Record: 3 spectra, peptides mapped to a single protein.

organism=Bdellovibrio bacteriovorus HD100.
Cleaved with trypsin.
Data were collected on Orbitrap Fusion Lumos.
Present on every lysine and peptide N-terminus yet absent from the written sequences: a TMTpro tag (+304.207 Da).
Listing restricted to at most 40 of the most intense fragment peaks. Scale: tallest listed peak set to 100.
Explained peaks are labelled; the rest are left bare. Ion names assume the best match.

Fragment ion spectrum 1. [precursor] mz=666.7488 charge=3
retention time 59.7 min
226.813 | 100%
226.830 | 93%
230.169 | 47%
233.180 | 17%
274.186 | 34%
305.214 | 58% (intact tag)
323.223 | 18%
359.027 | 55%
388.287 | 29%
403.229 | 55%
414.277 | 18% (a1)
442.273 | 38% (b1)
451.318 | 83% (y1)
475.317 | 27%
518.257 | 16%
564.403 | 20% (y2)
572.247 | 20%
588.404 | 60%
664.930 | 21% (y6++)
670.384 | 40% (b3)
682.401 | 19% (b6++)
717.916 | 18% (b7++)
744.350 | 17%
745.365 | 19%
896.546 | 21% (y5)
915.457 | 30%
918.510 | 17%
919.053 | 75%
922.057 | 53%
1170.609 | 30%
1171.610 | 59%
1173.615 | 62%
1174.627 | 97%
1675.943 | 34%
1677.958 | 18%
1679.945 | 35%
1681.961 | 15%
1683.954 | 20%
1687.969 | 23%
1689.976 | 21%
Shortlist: {"HLDKFNALK": "99%"}
Another precursor seems to contribute: LGIPEDEVR [z=2] - y2 274.186, y3 403.229, b2 475.317, y4 518.257, b3 588.404, y6 744.350

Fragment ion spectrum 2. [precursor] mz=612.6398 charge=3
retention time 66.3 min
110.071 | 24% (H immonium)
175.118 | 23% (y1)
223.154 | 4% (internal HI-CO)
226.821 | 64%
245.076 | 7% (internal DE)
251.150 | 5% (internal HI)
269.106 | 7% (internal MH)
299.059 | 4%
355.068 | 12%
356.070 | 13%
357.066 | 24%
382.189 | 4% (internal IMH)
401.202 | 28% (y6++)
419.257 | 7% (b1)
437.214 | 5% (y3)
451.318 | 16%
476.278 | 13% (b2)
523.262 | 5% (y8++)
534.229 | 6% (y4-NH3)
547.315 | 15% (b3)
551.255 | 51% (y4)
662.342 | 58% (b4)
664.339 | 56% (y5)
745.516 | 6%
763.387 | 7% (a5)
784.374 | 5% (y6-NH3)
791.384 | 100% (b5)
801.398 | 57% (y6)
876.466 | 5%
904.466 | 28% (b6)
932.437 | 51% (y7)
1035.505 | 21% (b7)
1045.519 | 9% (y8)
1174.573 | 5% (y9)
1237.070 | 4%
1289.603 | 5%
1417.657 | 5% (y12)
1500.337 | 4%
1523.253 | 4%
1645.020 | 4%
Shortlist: {"NGADEIMHINFDR": "99%"}

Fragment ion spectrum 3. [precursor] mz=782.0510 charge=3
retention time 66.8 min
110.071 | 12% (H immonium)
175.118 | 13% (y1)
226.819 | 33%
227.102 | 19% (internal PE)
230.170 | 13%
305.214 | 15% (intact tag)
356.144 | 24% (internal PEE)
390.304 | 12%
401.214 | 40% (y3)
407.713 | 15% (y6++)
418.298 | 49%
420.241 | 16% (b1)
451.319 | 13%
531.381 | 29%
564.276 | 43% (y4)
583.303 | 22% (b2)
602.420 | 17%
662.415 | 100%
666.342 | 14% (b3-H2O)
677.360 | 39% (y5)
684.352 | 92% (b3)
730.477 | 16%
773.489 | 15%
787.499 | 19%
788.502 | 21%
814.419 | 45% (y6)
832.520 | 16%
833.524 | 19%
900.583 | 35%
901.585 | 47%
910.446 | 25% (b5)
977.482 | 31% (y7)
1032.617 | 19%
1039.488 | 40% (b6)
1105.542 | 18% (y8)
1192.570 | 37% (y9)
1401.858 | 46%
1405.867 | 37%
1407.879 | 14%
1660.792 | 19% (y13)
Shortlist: {"DYTPEELSQYHLYPER": "99%"}
Another precursor seems to contribute: LIAQGLPNK [z=2] - y1 451.319, b2 531.381, b3 602.420, y3 662.415, b4 730.477, b5 787.499, y5 832.520, b6 900.583

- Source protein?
  HD-GYP domain-containing protein (Bd1822, Q6MM25).

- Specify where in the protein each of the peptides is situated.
  NGADEIMHINFDR (104-116), HLDKFNALK (183-191), DYTPEELSQYHLYPER (344-359).

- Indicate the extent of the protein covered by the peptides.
  The protein has 463 residues and they cover 38 of them (8%).